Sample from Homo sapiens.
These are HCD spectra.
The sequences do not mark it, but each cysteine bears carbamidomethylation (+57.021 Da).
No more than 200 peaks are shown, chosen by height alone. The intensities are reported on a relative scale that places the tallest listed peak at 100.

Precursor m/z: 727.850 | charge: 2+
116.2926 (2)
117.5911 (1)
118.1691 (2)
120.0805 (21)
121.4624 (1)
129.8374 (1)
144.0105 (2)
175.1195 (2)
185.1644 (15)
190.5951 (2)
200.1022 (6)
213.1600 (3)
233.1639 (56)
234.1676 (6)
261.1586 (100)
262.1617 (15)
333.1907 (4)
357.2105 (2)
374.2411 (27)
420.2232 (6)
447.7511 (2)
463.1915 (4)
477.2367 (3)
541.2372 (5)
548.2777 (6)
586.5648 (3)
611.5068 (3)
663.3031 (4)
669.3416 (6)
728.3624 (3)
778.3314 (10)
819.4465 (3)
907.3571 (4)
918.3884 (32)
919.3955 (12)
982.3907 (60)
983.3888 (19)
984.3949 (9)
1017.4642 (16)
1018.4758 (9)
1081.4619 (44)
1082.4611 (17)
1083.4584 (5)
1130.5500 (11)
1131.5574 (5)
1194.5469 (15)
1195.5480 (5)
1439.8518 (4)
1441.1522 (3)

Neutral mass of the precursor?
The m/z less the proton mass (1.00728), all multiplied by 2, is 1453.685 Da.

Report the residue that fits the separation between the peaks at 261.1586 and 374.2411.
Observed difference: 113.0825. Matching residue: leucine or isoleucine (L/I). Residue mass: 113.0841.

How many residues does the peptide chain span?
Peptide length = 12 residues.

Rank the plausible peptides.
LFIVGM(ox)DDQSWK
Chance of being right: 99%

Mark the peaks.
120.0805	immonium F
185.1644	internal-IV-CO
213.1600	internal-IV
233.1639	a(2)
234.1676	a(2) iso1
261.1586	b(2)
262.1617	b(2) iso1
333.1907	y(2)
374.2411	b(3)
420.2232	y(3)
463.1915	y(7)(2+)
541.2372	y(9)(2+)
548.2777	y(4)
663.3031	y(5)
778.3314	y(6)
907.3571	y(7)-H2O
918.3884	y(8)-CH4SO
919.3955	y(8)-CH4SO iso1
982.3907	y(8)
983.3888	y(8) iso1
984.3949	y(8) iso2
1017.4642	b(9)-H2O
1018.4758	b(9)-H2O iso1
1081.4619	y(9)
1082.4611	y(9) iso1
1083.4584	y(9) iso2
1130.5500	y(10)-CH4SO
1131.5574	y(10)-CH4SO iso1
1194.5469	y(10)
1195.5480	y(10) iso1

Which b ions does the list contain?
b2 and b3.

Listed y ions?
y2, y3, y4, y5, y6, y7, y8, y9 and y10.

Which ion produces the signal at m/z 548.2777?
Ion y(4) is the peak at m/z 548.2777: the last 4 residues (QSWK), charge 1+.